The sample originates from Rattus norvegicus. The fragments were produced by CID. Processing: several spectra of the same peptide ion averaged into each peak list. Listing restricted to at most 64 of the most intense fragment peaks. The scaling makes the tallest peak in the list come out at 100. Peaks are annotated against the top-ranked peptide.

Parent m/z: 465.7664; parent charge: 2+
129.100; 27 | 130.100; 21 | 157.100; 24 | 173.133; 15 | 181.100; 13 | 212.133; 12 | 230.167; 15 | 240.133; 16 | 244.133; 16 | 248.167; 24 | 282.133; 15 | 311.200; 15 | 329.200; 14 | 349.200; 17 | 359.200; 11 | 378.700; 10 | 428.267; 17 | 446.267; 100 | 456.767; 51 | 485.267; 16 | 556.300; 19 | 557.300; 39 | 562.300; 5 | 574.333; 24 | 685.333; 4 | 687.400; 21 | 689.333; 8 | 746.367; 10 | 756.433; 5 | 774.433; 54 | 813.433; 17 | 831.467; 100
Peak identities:
y2	248.167
y3	349.200
y4	446.267
y5	574.333
y6	687.400
y7	774.433
y8	831.467
b2	157.100
b3	244.133
b5	485.267
y4-18	428.267
y5-18	556.300
y5-17	557.300
y7-18	756.433
y8-18	813.433
a2	129.100
p-18^2+	456.767
Peptide matches:
1. VGSLQPTTK (prob. 0.99)
Mods: none
Molecular formula: C40H71N11O14
Bonds covered: 7 of 8
Protein: Leucine-rich repeat-containing protein 7 (Lrrc7, P70587)
Position in protein: 706-714
Taxon: Rattus norvegicus